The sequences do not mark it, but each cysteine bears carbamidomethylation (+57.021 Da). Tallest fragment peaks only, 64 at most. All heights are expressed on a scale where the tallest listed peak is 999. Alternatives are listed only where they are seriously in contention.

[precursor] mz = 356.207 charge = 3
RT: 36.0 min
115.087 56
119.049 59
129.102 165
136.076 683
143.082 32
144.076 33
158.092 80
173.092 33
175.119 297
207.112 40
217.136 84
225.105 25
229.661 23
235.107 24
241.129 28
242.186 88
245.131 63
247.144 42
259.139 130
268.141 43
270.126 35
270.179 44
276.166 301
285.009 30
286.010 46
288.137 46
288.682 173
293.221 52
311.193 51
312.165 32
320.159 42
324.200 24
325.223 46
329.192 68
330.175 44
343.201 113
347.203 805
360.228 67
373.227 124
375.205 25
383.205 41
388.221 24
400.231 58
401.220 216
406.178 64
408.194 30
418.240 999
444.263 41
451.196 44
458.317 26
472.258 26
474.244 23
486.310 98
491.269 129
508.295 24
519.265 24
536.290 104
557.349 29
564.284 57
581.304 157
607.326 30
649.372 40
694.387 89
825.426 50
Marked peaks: y1 = 175.119; y2 = 276.166; y3 = 347.203; y4 = 418.240; y5 = 581.304; y6 = 694.387; y7 = 825.426; b2 = 242.186; b3 = 373.227; b4 = 486.310; b5 = 649.372; y1-NH3 = 158.092; y2-NH3 = 259.139; y3-H2O = 329.192; y3-NH3 = 330.175; y4-H2O = 400.231; a4 = 458.317; internal-AA-CO = 115.087; internal-AA = 143.082; internal-AT = 173.092; internal-YA-CO = 207.112; internal-ML-CO = 217.136; internal-YA = 235.107; internal-ML = 245.131; internal-MLY = 408.194; internal-KMLY = 536.290; Y immonium = 136.076
Candidate sequences:
1) LKMLYAATR: 99%
Modifications: none
Elemental formula: C48H83N13O12S
Explained intensity: 70%
Protein: Twinfilin-2 (TWF2, Q6IBS0)
Organism: Homo sapiens

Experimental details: Species sampled: Homo sapiens. Cleavage enzyme: trypsin. Precursor fragmentation: HCD.